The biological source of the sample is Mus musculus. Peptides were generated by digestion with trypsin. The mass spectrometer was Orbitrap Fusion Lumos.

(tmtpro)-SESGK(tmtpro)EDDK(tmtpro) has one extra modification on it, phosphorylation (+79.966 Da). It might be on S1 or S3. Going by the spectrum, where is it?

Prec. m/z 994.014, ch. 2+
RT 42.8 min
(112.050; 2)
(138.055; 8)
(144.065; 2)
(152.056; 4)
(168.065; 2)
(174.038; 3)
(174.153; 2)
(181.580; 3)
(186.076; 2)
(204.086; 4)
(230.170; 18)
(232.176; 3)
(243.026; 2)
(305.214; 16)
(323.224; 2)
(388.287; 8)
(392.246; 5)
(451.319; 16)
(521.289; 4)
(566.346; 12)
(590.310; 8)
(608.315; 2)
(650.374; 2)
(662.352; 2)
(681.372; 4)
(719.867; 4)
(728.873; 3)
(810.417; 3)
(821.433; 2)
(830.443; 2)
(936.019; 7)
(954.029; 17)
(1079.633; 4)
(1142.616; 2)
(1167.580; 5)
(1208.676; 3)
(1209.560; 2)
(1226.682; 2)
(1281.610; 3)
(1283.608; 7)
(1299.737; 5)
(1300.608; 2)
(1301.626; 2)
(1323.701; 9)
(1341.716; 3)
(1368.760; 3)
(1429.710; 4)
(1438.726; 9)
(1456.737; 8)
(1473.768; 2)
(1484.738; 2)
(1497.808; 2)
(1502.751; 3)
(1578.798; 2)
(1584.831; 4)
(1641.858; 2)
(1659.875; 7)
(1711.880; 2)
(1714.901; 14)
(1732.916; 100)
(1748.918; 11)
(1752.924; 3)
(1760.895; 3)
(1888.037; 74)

S3 is the modified position, so the peptide reads (tmtpro)-SES(ph)GK(tmtpro)EDDK(tmtpro). The fragment evidence, b(1) at 392.246 and b(2) at 521.289, agrees with S3 but not with S1.

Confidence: secure
Labelled peaks:
y(1)	451.319
y(2)	566.346
y(3)	681.372
y(4)	810.417
y(6)	1299.737
y(6)++	650.374
b(1)	392.246
b(2)	521.289
y(7)-H3PO4	1368.760
y(8)-H3PO4	1497.808
b(3)-H3PO4	590.310
b(5)-H3PO4	1079.633
b(6)-H3PO4	1208.676
b(7)-H3PO4	1323.701
b(7)-H3PO4++	662.352
b(8)-H3PO4	1438.726
b(8)-H3PO4++	719.867
tag ion	305.214